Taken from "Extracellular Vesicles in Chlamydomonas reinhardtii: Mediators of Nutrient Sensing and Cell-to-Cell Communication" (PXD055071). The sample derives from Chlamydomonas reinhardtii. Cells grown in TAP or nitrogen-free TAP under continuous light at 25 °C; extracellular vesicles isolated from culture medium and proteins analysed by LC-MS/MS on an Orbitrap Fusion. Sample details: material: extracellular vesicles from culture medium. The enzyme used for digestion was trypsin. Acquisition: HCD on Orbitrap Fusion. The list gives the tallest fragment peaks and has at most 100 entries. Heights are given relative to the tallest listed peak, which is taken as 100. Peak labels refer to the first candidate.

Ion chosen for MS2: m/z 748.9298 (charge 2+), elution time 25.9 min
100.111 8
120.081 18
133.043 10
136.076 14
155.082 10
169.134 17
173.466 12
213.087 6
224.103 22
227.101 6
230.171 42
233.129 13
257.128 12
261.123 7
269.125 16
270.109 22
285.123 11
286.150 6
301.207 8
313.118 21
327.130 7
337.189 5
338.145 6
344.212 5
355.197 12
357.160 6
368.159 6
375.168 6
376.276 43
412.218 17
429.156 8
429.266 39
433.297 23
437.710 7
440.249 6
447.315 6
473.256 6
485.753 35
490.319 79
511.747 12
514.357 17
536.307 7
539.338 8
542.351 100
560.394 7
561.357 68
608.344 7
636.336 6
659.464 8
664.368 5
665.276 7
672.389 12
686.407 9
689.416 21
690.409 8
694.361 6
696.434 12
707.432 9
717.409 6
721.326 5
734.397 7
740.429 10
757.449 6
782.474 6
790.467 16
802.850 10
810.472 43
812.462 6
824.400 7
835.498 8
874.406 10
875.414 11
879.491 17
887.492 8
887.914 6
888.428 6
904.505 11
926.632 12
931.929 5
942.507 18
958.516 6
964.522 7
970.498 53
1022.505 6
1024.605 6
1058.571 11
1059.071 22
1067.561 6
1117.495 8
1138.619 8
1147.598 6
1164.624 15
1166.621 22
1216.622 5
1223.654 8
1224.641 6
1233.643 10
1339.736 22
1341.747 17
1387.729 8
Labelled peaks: {"376.276": "y1", "539.338": "y2", "686.407": "y3", "757.449": "y4", "1024.605": "y7", "344.212": "b1", "473.256": "b2", "958.516": "b7", "120.081": "imm(F)", "136.076": "imm(Y)", "230.171": "whole tag"}
Plausible peptides:
1) [+229.1629]-NEGPLAFYK[+229.1629] | highly likely
Precursor error: +0.7 ppm
Bonds covered: 6 of 8
From protein: Uncharacterized protein (CHLRE_06g278750v5, A8J1X0)
Location: 257-265
Protein's organism: Chlamydomonas reinhardtii
Order not fixed by the main ion series: G3-L5